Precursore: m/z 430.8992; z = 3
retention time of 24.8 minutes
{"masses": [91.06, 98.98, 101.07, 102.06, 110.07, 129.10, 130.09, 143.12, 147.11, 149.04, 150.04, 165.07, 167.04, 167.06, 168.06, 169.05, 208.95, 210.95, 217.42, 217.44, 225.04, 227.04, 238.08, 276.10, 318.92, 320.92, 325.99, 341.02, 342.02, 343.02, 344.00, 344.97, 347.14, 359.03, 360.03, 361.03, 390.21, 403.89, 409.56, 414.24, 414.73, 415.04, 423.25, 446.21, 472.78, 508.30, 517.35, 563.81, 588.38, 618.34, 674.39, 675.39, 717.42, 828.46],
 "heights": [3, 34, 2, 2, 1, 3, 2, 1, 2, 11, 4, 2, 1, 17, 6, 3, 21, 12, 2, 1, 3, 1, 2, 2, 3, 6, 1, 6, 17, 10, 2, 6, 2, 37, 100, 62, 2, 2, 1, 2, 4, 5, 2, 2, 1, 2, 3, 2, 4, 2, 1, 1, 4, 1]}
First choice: M[Oxidation]QAVQEATRLK
Estimated confidence: 90%
Elemental formula: C53H95N17O18S; Precursor mass error: -0.3 ppm; Matched intensity: 10%; Protein match: Plectin (Plec, Q9QXS1); Position in protein: 2461-2471; Protein's organism: Mus musculus; Observed mass: 1289.676 Da; Order taken from the database: M1-Q2, T8-L10
Peaks accounted for:
m/z 588.38: y_5
m/z 414.73: y_7-NH3++
m/z 717.42: y_6
m/z 517.35: y_4
m/z 129.10: y_1-H2O
m/z 147.11: y_1
m/z 101.07: immonium Q
m/z 446.21: b_4
m/z 347.14: b_3
m/z 423.25: y_7++
m/z 414.24: y_7-H2O++
m/z 102.06: immonium E
m/z 276.10: b_2
m/z 563.81: y_10-NH3++
m/z 130.09: y_1-NH3
m/z 508.30: y_9++
m/z 409.56: precursor-CH4SO+++
m/z 472.78: y_8++
m/z 828.46: y_7-NH3

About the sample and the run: Material from Mus musculus was analysed. Digested with trypsin. Setup: Q Exactive HF-X, HCD.